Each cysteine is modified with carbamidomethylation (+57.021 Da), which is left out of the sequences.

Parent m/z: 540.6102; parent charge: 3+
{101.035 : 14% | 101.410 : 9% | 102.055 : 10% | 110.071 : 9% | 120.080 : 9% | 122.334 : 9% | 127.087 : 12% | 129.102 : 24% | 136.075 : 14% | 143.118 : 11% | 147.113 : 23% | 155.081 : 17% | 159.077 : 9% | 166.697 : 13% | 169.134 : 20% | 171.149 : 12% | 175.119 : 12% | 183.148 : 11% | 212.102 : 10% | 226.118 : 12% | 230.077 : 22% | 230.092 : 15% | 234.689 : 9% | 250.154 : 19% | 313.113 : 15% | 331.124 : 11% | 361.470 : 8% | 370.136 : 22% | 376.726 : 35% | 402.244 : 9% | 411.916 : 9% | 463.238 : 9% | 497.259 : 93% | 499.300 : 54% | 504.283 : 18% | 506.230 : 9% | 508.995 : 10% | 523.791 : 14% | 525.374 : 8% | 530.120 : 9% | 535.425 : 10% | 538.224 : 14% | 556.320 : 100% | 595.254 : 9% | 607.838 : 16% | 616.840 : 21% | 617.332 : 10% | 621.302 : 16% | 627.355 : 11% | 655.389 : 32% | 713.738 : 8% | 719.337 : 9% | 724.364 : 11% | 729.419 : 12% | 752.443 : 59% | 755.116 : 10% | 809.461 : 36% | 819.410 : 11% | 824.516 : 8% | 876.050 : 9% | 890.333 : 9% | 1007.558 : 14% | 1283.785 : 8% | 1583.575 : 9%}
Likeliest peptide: (carb)-GETGPAGPTGPVGPVGAR (confidence 0.99)
Mods: carbamylation on the N-terminus | Formula: C68H110N22O24 | Observed mass: 1618.809 Da | Residues the ladder does not order: P5-G7, P8-T9, V15-A17
Ion assignments:
{101.035 : 14% b1+ | 101.410 : 9% none | 102.055 : 10% imm E | 110.071 : 9% none | 120.080 : 9% none | 122.334 : 9% none | 127.087 : 12% GP-CO internal | 129.102 : 24% none | 136.075 : 14% none | 143.118 : 11% none | 147.113 : 23% none | 155.081 : 17% GP internal | 159.077 : 9% TG internal | 166.697 : 13% none | 169.134 : 20% none | 171.149 : 12% none | 175.119 : 12% y1+ | 183.148 : 11% none | 212.102 : 10% none | 226.118 : 12% GPA internal | 230.077 : 22% b2+ | 230.092 : 15% none | 234.689 : 9% none | 250.154 : 19% y5++ | 313.113 : 15% b3-H2O+ | 331.124 : 11% b3+ | 361.470 : 8% none | 370.136 : 22% b4-H2O+ | 376.726 : 35% y8++ | 402.244 : 9% y4+ | 411.916 : 9% none | 463.238 : 9% none | 497.259 : 93% none | 499.300 : 54% y5+ | 504.283 : 18% y11++ | 506.230 : 9% none | 508.995 : 10% none | 523.791 : 14% y12-H2O++ | 525.374 : 8% none | 530.120 : 9% none | 535.425 : 10% none | 538.224 : 14% b6-H2O+ | 556.320 : 100% y6+ | 595.254 : 9% b7-H2O+ | 607.838 : 16% y14-H2O++ | 616.840 : 21% y14++ | 617.332 : 10% none | 621.302 : 16% none | 627.355 : 11% none | 655.389 : 32% y7+ | 713.738 : 8% none | 719.337 : 9% none | 724.364 : 11% none | 729.419 : 12% none | 752.443 : 59% y8+ | 755.116 : 10% none | 809.461 : 36% y9+ | 819.410 : 11% none | 824.516 : 8% none | 876.050 : 9% none | 890.333 : 9% none | 1007.558 : 14% y11+ | 1283.785 : 8% none | 1583.575 : 9% none}

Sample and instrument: Sample source (organism): Homo sapiens. Conditions of this sample: clinical group: histologically normal; time: adult; material: esophagus; extract: basic reversed-phase peptide fractionation; method: basic reversed-phase fractionation, LTQ Orbitrap Velos; fraction: 16. Frag. method: HCD.